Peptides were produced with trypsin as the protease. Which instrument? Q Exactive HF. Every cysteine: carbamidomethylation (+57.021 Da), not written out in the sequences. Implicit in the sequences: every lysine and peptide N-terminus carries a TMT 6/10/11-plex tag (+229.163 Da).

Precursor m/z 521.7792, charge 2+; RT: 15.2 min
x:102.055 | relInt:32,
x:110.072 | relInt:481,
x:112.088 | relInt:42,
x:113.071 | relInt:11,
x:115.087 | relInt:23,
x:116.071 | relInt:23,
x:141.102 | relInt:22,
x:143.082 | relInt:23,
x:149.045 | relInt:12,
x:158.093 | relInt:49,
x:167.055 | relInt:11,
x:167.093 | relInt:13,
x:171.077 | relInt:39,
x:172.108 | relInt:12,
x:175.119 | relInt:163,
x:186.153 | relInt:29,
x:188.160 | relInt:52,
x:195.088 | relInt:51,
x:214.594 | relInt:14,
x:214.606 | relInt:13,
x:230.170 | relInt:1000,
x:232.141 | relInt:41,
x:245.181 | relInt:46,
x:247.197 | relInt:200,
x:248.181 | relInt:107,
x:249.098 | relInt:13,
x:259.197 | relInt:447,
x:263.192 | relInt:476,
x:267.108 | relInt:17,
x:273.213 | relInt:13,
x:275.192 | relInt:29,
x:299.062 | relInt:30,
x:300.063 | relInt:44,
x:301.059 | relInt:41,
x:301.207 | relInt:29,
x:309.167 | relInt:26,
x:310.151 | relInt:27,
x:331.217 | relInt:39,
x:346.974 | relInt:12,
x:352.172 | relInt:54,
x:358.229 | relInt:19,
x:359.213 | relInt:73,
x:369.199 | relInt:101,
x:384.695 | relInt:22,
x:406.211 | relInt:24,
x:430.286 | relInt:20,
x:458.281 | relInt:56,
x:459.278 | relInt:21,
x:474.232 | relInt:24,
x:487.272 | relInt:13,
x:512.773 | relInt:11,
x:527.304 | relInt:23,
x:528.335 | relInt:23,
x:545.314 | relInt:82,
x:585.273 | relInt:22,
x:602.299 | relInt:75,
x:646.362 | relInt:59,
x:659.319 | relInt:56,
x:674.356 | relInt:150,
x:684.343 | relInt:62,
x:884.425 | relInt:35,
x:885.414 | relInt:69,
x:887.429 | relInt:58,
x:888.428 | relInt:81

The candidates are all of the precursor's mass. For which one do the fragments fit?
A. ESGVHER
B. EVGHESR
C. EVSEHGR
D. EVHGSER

EVSEHGR, choice C.

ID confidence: 99%
Marked peaks: 102.055 [Imm-E], 110.072 [Imm-H], 112.088 [Imm-R-NH3], 158.093 [y1-NH3], 175.119 [y1], 230.170 [whole tag], 232.141 [y2], 331.217 [a1], 352.172 [y3-NH3], 359.213 [b1], 369.199 [y3], 406.211 [b5(2+)], 430.286 [a2], 458.281 [b2], 512.773 [precursor-H2O(2+)], 527.304 [b3-H2O], 545.314 [b3], 585.273 [y5], 646.362 [a4], 674.356 [b4], 684.343 [y6]